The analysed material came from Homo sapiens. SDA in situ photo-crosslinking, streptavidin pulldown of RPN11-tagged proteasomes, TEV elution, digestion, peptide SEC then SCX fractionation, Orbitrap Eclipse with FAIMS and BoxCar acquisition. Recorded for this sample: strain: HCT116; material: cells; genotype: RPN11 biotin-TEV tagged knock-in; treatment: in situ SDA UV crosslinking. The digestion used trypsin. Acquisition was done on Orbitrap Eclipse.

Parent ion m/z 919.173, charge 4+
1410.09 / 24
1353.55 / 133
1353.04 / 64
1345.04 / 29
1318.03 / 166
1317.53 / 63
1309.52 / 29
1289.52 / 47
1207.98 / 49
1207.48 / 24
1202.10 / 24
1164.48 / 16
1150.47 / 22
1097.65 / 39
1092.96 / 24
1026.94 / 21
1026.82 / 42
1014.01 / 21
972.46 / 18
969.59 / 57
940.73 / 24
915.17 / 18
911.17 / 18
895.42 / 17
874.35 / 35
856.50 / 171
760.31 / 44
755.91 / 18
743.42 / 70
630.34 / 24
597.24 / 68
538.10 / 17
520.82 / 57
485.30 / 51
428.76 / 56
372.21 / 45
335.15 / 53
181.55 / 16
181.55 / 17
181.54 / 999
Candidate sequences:
1. RPYGVGLLIAGYDDMGPHIFQ[Ammonia-loss]TC[Carbamidomethyl]PSANYFDC[Carbamidomethyl]R (35%)
Observed mass: 3672.663 Da
Identified fragments: 856.50 -> b8; 1318.03 -> y22(2+) iso1; 1353.55 -> y23(2+) iso1; 743.42 -> b7; 597.24 -> y4; 1353.04 -> y23(2+); 1317.53 -> y22(2+); 520.82 -> b10(2+); 969.59 -> b9; 428.76 -> b8(2+); 335.15 -> y2; 485.30 -> b9(2+); 1207.98 -> y20(2+) iso1; 372.21 -> b7(2+); 760.31 -> y5; 1097.65 -> b11; 874.35 -> y6; 1207.48 -> y20(2+); 630.34 -> b6; 1026.94 -> y17(2+)